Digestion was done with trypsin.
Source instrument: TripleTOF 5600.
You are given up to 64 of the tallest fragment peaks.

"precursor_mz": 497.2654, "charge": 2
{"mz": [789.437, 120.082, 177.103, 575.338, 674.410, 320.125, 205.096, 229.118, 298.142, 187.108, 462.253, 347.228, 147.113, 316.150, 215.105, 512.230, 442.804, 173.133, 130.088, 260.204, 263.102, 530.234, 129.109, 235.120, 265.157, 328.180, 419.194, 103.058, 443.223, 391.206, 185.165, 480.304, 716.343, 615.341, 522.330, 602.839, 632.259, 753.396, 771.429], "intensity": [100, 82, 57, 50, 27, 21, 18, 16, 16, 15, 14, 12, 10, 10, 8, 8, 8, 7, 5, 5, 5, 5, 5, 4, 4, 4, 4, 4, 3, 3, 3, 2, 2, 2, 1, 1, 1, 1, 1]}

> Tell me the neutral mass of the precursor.
992.516 Da [(m/z − 1.00728) × 2].

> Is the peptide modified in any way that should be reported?
No, nothing to report.

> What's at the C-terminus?
Lysine, K.

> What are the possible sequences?
GFDVIDSIK
Chance of being right: 99%

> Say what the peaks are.
* 147.113 = y1 +K
* 347.228 = y3 +SI
* 462.253 = y4 +D
* 575.338 = y5 +I
* 674.410 = y6 +V
* 789.437 = y7 +D
* 205.096 = b2 +GF
* 320.125 = b3 +D
* 419.194 = b4 +V
* 130.088 = y1-NH3
* 771.429 = y7-H2O
* 177.103 = a2
* 187.108 = internal-DV-CO
* 215.105 = internal-DV
* 229.118 = internal-ID
* 263.102 = internal-FD
* 298.142 = internal-IDS-H2O
* 316.150 = internal-IDS
* 120.082 = F immonium

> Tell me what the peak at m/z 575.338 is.
It is y5 at m/z 575.338: the last 5 residues (IDSIK), charge 1+.

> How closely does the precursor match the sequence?
Since the calculated m/z is 497.2662, the error works out to -1.6 ppm.

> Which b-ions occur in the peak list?
b2, b3 and b4.